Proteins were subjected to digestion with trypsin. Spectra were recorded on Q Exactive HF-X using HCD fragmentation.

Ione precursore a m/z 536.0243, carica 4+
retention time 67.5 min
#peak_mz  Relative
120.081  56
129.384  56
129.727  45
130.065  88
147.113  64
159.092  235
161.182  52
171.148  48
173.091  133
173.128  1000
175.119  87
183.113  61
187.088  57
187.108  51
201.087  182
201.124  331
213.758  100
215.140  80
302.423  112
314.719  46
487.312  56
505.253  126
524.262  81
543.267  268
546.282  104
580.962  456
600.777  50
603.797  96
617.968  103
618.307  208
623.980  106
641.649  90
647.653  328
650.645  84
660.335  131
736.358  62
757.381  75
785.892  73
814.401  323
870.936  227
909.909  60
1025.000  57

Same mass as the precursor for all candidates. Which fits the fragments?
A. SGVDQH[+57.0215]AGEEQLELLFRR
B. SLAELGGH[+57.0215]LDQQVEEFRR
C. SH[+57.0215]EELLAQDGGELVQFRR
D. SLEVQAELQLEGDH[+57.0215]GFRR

B

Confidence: 90%
Fragment ions: 120.08 = imm(F), 173.09 = internal-AE-CO, 173.13 = a2, 175.12 = y1, 183.11 = b2-H2O, 201.09 = internal-AE, 201.12 = b2, 505.25 = y11³⁺, 524.26 = y12³⁺, 543.27 = y13³⁺, 546.28 = y8²⁺, 580.96 = y14³⁺, 603.80 = y9²⁺, 623.98 = y15³⁺, 647.65 = y16³⁺, 660.34 = y10²⁺, 757.38 = y11²⁺, 785.89 = y12²⁺, 814.40 = y13²⁺, 870.94 = y14²⁺